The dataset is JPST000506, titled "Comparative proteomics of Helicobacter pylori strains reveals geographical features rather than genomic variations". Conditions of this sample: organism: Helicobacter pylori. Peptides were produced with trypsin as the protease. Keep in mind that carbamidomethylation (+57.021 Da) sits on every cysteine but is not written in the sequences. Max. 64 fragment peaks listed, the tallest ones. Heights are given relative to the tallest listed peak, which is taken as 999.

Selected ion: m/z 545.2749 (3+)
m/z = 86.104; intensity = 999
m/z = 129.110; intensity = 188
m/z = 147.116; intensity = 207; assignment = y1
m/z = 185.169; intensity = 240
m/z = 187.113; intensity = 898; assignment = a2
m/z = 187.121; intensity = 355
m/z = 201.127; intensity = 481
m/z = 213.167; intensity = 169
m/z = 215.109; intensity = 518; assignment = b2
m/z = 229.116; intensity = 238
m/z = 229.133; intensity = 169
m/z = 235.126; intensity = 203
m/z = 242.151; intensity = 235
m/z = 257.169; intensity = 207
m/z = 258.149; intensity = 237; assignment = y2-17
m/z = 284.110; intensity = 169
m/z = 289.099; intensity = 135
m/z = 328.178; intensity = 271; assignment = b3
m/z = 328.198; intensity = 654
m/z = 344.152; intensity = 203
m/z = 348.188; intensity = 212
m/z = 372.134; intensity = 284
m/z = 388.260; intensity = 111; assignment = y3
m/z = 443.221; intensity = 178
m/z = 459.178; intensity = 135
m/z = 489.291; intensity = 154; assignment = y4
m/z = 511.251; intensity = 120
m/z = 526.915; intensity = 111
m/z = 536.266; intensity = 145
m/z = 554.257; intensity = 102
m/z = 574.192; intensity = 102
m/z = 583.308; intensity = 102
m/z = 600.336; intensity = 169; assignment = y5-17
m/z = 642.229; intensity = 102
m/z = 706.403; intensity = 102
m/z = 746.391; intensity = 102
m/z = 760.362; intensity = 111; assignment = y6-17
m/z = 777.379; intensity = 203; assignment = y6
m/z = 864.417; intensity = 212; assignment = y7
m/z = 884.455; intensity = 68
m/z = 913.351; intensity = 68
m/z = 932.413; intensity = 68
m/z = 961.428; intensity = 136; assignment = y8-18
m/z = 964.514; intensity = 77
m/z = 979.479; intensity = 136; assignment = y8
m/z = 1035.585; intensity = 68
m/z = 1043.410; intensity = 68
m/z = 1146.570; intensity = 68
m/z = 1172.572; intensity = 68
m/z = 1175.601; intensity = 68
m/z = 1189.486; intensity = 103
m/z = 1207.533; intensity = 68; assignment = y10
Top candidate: DVLVDLDSCQTLQK
Confidence in the match: 99%
Theoretical neutral mass: 1632.8029 Da | Matched intensity: 32% | Bond coverage: 9 of 13 | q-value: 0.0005 | Measured neutral mass: 1632.803 Da